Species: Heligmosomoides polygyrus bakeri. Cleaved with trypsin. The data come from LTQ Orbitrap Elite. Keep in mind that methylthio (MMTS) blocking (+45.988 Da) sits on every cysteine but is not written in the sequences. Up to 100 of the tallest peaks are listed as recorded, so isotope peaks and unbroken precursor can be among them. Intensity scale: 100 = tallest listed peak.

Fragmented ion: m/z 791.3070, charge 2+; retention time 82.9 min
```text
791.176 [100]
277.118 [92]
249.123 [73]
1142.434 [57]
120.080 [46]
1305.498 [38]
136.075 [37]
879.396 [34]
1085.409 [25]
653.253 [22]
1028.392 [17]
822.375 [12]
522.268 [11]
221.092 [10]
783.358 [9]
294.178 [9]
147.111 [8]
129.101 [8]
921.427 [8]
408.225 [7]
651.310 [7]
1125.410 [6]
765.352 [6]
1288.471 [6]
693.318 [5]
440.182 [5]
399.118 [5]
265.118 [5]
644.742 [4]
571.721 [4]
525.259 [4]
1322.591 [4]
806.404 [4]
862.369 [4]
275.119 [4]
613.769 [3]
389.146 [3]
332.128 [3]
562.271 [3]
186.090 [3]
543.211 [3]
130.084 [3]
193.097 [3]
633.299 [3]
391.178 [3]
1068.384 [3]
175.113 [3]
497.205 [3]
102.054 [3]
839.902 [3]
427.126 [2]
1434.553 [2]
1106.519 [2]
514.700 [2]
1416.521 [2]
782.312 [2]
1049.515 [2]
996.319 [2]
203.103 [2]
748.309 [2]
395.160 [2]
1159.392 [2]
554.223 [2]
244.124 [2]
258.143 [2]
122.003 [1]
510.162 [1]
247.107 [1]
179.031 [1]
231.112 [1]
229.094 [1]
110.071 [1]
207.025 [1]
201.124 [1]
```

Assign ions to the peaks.
m/z 102.054: immonium E
m/z 120.080: immonium F
m/z 129.101: y1-H2O
m/z 130.084: y1-NH3
m/z 136.075: immonium Y
m/z 147.111: y1
m/z 179.031: internal GC-CO
m/z 193.097: internal YG-CO
m/z 207.025: internal GC
m/z 221.092: internal YG
m/z 229.094: internal NN
m/z 249.123: a2
m/z 277.118: b2
m/z 294.178: y2
m/z 408.225: y3
m/z 440.182: b3
m/z 497.205: b4
m/z 514.700: y9 2+
m/z 522.268: y4
m/z 543.211: y10 2+
m/z 554.223: b5
m/z 571.721: y11 2+
m/z 633.299: y5-H2O
m/z 644.742: y12-NH3 2+
m/z 651.310: y5
m/z 653.253: y12 2+
m/z 765.352: y6
m/z 822.375: y7
m/z 862.369: y8-NH3
m/z 879.396: y8
m/z 1028.392: y9
m/z 1068.384: y10-NH3
m/z 1085.409: y10
m/z 1125.410: y11-NH3
m/z 1142.434: y11
m/z 1288.471: y12-NH3
m/z 1305.498: y12
m/z 1416.521: y13-H2O
m/z 1434.553: y13

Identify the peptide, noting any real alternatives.
- FEYGGCGGNENNFK | 99%

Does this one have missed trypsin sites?
No.